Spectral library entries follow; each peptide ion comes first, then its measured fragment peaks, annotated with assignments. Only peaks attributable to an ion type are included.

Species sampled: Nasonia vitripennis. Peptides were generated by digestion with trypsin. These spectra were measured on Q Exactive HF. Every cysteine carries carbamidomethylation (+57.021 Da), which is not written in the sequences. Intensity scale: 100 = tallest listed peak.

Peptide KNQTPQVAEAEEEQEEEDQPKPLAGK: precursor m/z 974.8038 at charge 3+
204.134 26 y2
226.118 13 b2-NH3
226.154 28 internal-PK
243.108 16 internal-NQ
275.170 27 y3
411.249 21 y8-NH3++
454.239 23 b4-H2O
455.224 17 b4-NH3
472.250 37 b4
485.307 100 y5
697.360 12 b6
710.453 78 y7
796.430 35 b7
821.484 22 y8-NH3
838.518 12 y8
867.466 20 b8
953.539 24 y9
968.795 19 prec-H2O+++
969.128 46 prec-NH3+++
996.508 26 b9
1063.985 15 y19++
1067.546 15 b10
1082.581 28 y10
1196.589 23 b11
1211.618 29 y11
1226.083 79 y22++
1276.602 15 y23++
1325.634 18 b12
1397.660 16 y25++
1454.670 24 b13
1468.727 13 y13
2084.903 13 b18
2212.946 12 b19
Posterior probability: 99%

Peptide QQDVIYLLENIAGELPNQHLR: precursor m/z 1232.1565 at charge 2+
175.119 14 y1
257.124 9 b2
288.203 12 y2
354.140 10 b3-H2O
355.124 23 b3-NH3
372.151 13 b3
425.265 12 y3
453.208 19 b4-H2O
454.193 43 b4-NH3
471.219 26 b4
566.293 15 b5-H2O
567.277 41 b5-NH3
584.303 18 b5
729.361 10 b6-H2O
730.341 35 b6-NH3
747.372 22 b6
764.415 100 y6
843.426 20 b7-NH3
860.454 20 b7
877.500 48 y7
956.512 9 b8-NH3
973.537 9 b8
1006.547 12 y8
1063.563 68 y9
1134.600 95 y10
1216.620 9 b10
1223.158 30 prec-H2O++
1223.644 62 prec-NH3++
1247.683 26 y11
1312.680 15 b11-NH3
1361.727 48 y12
1473.745 11 y13-NH3
1490.772 66 y13
1603.855 73 y14
1716.940 44 y15
1880.015 60 y16
1993.092 20 y17
Posterior probability: 99%

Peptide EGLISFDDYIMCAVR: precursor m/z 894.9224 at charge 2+
136.076 20 immonium Y
175.119 26 y1
187.071 37 b2
201.123 12 internal-IS
272.162 12 a3
282.145 12 b3-H2O
300.155 52 b3
505.257 11 y4
636.292 23 y5
749.385 15 y6
912.442 26 y7
1027.472 22 y8
1142.495 35 y9
1289.564 34 y10
1376.599 100 y11
Posterior probability: 99%

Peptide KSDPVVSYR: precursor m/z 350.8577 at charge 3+
84.081 100 immonium K-NH3
136.076 76 immonium Y
175.119 88 y1
313.149 23 b3-H2O
331.161 34 b3
425.213 87 y3
428.212 38 b4
524.283 92 y4
527.281 40 b5
Posterior probability: 99%

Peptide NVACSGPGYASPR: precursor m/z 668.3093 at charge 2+
133.043 2 immonium C(cam)
175.119 2 y1
186.123 100 a2
197.091 1 b2-NH3
204.079 2 internal-AC-CO
214.118 61 b2
232.075 10 internal-AC
248.069 1 internal-CS
255.143 1 y2-NH3
257.160 2 a3
267.145 2 b3-H2O
268.129 5 b3-NH3
272.171 13 y2
285.155 28 b3
359.204 11 y3
374.193 4 y7++
430.240 12 y4
437.212 4 y9-H2O++
445.184 2 b4
526.233 1 y10++
593.298 5 y5
650.320 4 y6
747.377 30 y7
804.398 37 y8
891.428 52 y9
1033.448 2 y10-H2O
1051.462 53 y10
1122.497 85 y11
Posterior probability: 99%